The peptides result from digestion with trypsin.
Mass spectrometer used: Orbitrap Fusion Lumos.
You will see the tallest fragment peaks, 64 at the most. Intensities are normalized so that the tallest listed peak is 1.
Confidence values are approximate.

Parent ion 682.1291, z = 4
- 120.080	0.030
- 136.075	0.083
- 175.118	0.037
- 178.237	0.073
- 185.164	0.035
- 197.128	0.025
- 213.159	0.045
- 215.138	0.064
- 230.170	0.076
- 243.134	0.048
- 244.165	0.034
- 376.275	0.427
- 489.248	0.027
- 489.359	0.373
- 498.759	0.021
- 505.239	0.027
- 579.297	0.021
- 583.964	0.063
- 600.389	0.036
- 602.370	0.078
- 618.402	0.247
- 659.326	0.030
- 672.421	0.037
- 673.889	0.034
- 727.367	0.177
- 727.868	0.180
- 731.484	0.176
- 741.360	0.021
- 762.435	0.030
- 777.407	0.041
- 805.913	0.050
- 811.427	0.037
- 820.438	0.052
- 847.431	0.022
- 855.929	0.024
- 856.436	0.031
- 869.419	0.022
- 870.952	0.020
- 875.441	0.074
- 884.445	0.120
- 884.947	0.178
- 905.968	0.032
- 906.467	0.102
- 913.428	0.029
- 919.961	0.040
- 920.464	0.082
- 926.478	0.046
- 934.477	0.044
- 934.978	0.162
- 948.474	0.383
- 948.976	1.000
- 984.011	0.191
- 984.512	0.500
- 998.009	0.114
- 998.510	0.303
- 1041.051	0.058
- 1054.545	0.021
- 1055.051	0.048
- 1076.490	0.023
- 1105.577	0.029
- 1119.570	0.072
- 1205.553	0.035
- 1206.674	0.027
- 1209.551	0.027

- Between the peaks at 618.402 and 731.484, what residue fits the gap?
  It works out to 113.082, which fits leucine or isoleucine (L/I) (residue mass 113.084).

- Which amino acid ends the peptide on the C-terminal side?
  K, lysine.

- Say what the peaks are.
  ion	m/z
y1	376.275
y2	489.359
y3	618.402
y4	731.484
b2	213.159
b7	811.427
b12^2+	727.367
b15^2+	855.929
b16^2+	884.445
b17^2+	919.961
b18^2+	948.474
b19^2+	998.009
b20^2+	1054.545
y3-H2O	600.389
b16-H2O^2+	875.441
a2	185.164
cleaved tag	230.170
b12^2+ iso1	727.868
b15^2+ iso1	856.436
b16^2+ iso1	884.947
b17^2+ iso1	920.464
b20^2+ iso1	1055.051

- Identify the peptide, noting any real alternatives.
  {"IVSRPEELREEDVGTGAGVLEIK[+229.1629]": 0.99}

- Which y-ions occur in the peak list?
  y1, y2, y3 and y4.

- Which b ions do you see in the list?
  b2, b7, b12, b15, b16, b17, b18, b19 and b20.

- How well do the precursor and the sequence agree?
  Calculated m/z: 682.1288; error: +0.5 ppm.

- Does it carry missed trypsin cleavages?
  The peptide has 1, after R9.